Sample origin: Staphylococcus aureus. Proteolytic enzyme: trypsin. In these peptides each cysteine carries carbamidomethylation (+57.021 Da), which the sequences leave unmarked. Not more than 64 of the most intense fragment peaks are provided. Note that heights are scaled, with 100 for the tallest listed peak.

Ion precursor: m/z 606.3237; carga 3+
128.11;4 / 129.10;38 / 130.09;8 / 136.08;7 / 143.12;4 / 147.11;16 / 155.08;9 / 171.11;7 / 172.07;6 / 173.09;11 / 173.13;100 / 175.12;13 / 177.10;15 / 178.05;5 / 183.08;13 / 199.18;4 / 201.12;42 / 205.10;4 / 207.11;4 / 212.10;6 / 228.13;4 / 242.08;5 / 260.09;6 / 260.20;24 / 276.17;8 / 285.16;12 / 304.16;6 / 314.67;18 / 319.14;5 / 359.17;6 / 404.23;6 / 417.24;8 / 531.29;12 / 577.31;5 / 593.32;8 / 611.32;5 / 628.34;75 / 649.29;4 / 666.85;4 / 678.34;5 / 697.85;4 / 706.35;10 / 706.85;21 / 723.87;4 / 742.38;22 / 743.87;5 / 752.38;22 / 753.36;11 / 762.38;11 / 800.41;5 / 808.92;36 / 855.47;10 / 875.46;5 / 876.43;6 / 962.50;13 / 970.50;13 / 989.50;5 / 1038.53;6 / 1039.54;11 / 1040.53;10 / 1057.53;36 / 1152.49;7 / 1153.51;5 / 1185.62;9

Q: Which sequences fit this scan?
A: SLLGNFKSDINPNIER
How sure: confident

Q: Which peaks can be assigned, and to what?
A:
- 143.12: internal-LG-CO
- 171.11: internal-LG
- 172.07: internal-GN
- 173.13: a2
- 175.12: y1
- 201.12: b2
- 212.10: internal-NP
- 228.13: internal-IN
- 276.17: internal-FK
- 285.16: internal-LGN
- 304.16: y2
- 314.67: y5++
- 319.14: internal-GNF
- 417.24: y3
- 531.29: y4
- 577.31: y15+++
- 593.32: y10++
- 611.32: y5-NH3
- 628.34: y5
- 666.85: y11++
- 723.87: y12++
- 742.38: y6
- 743.87: y13-NH3++
- 752.38: y13++
- 800.41: y14-NH3++
- 808.92: y14++
- 855.47: y7
- 962.50: b9
- 970.50: y8
- 1057.53: y9
- 1185.62: y10